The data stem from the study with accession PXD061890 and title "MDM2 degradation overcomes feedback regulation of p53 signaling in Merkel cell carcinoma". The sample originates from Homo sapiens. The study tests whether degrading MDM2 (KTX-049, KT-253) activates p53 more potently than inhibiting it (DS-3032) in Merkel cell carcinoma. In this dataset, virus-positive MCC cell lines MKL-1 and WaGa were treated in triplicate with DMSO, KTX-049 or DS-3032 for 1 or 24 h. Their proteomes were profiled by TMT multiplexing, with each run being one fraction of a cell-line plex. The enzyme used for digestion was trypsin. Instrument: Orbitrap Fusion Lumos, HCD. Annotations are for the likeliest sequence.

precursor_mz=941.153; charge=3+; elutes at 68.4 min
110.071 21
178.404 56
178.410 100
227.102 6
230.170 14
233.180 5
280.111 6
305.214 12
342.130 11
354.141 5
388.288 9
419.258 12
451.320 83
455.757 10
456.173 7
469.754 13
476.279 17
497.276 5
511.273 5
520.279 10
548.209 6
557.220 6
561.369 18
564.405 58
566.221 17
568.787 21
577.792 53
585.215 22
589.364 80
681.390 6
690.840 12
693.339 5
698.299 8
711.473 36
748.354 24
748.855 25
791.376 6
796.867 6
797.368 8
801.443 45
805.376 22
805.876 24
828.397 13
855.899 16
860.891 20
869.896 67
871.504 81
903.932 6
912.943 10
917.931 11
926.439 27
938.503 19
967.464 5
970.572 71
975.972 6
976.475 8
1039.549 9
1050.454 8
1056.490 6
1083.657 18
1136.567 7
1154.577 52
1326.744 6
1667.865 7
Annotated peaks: 451.320 = y1 +K[+304.2071] | 564.405 = y2 +L | 711.473 = y3 +F | 871.504 = y4 +C[+57.0215] | 970.572 = y5 +V | 1083.657 = y6 +I | 1326.744 = y8 +NE | 1667.865 = y11 +PED | 419.258 = b1 +[+304.2071]-N | 476.279 = b2 +G | 589.364 = b3 +L | 801.443 = b5 +PD | 938.503 = b6 +H | 469.754 = b6(2+) | 1039.549 = b7 +T | 520.279 = b7(2+) | 1154.577 = b8 +D | 577.792 = b8(2+) | 690.840 = b10(2+) +PE | 748.354 = b11(2+) +D | 805.376 = b12(2+) +N | 869.896 = b13(2+) +E | 926.439 = b14(2+) +I | 975.972 = b15(2+) +V | 511.273 = b7-18(2+) | 1136.567 = b8-18 | 568.787 = b8-18(2+) | 796.867 = b12-17(2+) | 860.891 = b13-18(2+) | 917.931 = b14-17(2+) | 967.464 = b15-17(2+) | 561.369 = a3 | 227.102 = PE internal | 342.130 = DPE internal | 354.141 = DHT internal | 456.173 = PEDN internal | 566.221 = PDHTD internal | 585.215 = PEDNE internal | 698.299 = PEDNEI internal | 110.071 = imm H | 305.214 = whole tag | 748.855 = b11(2+) iso1 | 797.368 = b12-17(2+) iso1 | 805.876 = b12(2+) iso1 | 976.475 = b15(2+) iso1
Peptide: [+304.2071]-NGLPDHTDPEDNEIVC[+57.0215]FLK[+304.2071]
Estimated probability: 99%
Mods: a TMTpro tag on the N-terminus, carbamidomethylation on C16 and a TMTpro tag on K19; Molecular formula: C111[13C]14H195N27[15N]4O40S; Theoretical neutral mass: 2820.4249 Da; Backbone bonds with an ion: 16 of 18; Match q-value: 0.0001; From protein: GTPase-activating protein and VPS9 domain-containing protein 1 (GAPVD1, Q14C86); Precursor neutral mass: 2820.437 Da; Stretches of unproven order: P4-D5, P9-E10